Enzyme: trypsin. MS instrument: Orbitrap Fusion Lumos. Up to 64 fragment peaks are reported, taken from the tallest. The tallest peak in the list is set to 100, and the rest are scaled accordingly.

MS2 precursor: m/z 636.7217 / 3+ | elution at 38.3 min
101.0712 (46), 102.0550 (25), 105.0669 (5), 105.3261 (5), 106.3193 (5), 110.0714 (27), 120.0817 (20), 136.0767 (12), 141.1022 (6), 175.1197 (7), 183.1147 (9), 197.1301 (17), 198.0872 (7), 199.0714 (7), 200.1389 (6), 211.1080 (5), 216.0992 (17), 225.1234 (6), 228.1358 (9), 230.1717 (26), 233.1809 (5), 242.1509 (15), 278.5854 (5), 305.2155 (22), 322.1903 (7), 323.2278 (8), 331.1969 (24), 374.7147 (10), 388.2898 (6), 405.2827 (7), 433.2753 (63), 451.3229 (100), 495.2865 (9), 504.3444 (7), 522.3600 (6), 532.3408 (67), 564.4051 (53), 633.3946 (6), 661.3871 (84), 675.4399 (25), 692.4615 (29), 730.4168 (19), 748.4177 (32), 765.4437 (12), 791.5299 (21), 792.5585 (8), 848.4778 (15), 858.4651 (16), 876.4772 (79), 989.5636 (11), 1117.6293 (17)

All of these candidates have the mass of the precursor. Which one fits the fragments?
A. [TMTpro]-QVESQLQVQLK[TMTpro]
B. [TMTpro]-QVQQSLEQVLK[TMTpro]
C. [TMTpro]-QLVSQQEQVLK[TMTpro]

Option A. The number of matched b and y ions is 11 for A, 6 for B and 5 for C.

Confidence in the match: almost certain
What each peak is: 451.32 -> y1; 564.41 -> y2; 692.46 -> y3; 791.53 -> y4; 433.28 -> b1; 532.34 -> b2; 661.39 -> b3; 748.42 -> b4; 876.48 -> b5; 989.56 -> b6; 1117.63 -> b7; 675.44 -> y3-NH3; 730.42 -> b4-H2O; 858.47 -> b5-H2O; 405.28 -> a1; 504.34 -> a2; 633.39 -> a3; 848.48 -> a5; 198.09 -> int. SQ-H2O; 200.14 -> int. QV-CO; 216.10 -> int. SQ; 228.14 -> int. QV; 242.15 -> int. QL; 101.07 -> imm(Q); 102.06 -> imm(E); 305.22 -> whole tag